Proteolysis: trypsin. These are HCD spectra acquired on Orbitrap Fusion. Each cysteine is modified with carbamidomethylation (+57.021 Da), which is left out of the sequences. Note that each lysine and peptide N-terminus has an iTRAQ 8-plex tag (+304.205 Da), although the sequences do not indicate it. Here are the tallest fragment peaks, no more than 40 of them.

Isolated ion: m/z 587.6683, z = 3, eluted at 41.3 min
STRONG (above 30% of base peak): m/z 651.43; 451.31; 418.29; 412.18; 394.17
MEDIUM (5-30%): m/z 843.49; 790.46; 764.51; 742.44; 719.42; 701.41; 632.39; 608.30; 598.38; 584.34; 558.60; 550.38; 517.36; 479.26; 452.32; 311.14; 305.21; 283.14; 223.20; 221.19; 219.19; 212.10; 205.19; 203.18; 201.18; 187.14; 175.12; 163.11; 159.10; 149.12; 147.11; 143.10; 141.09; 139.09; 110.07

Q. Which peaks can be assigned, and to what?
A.
mz,ion
451.31,y1
598.38,y2
742.44,y4
843.49,y5
418.29,b1
517.36,b2
632.39,b3
719.42,b4
790.46,b5
701.41,b4-H2O

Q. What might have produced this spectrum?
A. IVN(deam)SAQTGSFK
Assignment confidence: 0.99
Alternative assignments: -

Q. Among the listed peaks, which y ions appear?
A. y1, y2, y4 and y5.

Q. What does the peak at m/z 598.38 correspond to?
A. At m/z 598.38 the ion is y2, which denotes the last 2 residues (FK), charge 1+.

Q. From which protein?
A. ATP synthase F(0) complex subunit g, mitochondrial (ATP5MG, A0A287A725), residues 56 to 66; the same sequence is also encoded elsewhere (other genes: 1).

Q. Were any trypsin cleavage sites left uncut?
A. No missed sites.